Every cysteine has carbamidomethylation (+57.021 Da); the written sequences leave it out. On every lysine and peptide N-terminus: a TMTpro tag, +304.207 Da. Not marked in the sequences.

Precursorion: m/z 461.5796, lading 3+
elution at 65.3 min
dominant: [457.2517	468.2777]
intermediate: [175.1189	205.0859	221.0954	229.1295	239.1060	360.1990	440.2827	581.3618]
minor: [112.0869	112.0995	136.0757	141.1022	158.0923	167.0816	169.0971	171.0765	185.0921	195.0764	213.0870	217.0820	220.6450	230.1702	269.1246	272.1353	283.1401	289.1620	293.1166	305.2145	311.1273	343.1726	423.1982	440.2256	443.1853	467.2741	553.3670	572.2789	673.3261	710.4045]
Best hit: YIETDPANR (0.99)
Modified residues: only the fixed ones; Explained intensity: 75%; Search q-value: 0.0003; Precursor neutral mass: 1381.717 Da; Order taken from the database: none
Labelled peaks: 112.0869 R-NH3 immonium, 136.0757 Y immonium, 141.1022 int(PA-CO), 158.0923 y1-NH3, 169.0971 int(PA), 175.1189 y1, 185.0921 int(DP-CO), 213.0870 int(DP), 217.0820 int(TD), 229.1295 y4++, 272.1353 y2-NH3, 283.1401 int(PAN), 289.1620 y2, 305.2145 intact tag, 343.1726 y3-NH3, 360.1990 y3, 440.2256 y4-NH3, 440.2827 a1, 457.2517 y4, 468.2777 b1, 553.3670 a2, 572.2789 y5, 581.3618 b2, 673.3261 y6, 710.4045 b3

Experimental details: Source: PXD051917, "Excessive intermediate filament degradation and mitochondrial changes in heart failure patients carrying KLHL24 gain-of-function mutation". Taxon: Homo sapiens. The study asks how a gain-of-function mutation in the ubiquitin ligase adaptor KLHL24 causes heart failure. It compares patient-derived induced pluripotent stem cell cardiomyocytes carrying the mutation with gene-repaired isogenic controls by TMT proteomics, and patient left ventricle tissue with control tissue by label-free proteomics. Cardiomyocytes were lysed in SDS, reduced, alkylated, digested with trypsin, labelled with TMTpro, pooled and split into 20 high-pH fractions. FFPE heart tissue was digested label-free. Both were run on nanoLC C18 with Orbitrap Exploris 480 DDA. Enzyme used for proteolysis: trypsin. Mass spectrometer Orbitrap Exploris 480, fragmentation HCD.